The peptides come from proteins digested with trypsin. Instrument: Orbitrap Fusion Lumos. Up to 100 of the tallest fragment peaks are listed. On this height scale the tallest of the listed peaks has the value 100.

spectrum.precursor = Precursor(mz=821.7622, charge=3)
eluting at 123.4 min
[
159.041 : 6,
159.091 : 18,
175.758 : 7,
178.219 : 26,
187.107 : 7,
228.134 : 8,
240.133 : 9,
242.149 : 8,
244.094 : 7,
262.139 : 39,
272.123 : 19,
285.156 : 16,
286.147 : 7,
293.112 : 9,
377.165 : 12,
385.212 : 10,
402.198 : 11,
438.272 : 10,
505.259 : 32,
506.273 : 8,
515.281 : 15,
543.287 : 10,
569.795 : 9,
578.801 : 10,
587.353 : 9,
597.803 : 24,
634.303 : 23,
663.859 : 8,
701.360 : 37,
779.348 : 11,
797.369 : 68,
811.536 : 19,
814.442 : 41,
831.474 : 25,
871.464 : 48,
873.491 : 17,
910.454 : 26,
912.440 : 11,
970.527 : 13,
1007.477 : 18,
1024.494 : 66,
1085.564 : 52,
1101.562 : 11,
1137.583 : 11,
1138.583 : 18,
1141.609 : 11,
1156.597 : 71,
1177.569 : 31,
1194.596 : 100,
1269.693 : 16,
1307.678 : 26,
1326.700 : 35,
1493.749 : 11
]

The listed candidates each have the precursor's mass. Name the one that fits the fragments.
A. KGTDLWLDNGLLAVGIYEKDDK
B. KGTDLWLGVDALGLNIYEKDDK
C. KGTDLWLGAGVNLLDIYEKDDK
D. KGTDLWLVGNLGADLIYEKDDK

The answer is B. Matching the b and y ions to the spectrum gives 14 for A, 26 for B, 14 for C and 15 for D.

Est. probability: 99%
Marked peaks: 262.14 is y2+; 377.17 is y3+; 505.26 is y4+; 634.30 is y5+; 797.37 is y6+; 910.45 is y7+; 1024.49 is y8+; 1137.58 is y9+; 1194.60 is y10+; 597.80 is y10++; 1307.68 is y11+; 1493.75 is y13+; 402.20 is b4+; 515.28 is b5+; 701.36 is b6+; 814.44 is b7+; 871.46 is b8+; 970.53 is b9+; 1085.56 is b10+; 543.29 is b10++; 1156.60 is b11+; 578.80 is b11++; 1269.69 is b12+; 1326.70 is b13+; 663.86 is b13++; 1101.56 is b20++; 779.35 is y6-H2O+; 1007.48 is y8-NH3+; 1177.57 is y10-NH3+; 1138.58 is b11-H2O+; 569.80 is b11-H2O++; 228.13 is internal LN; 242.15 is internal ALG; 272.12 is internal GVD; 285.16 is internal GLN; 293.11 is internal YE; 159.09 is Imm-W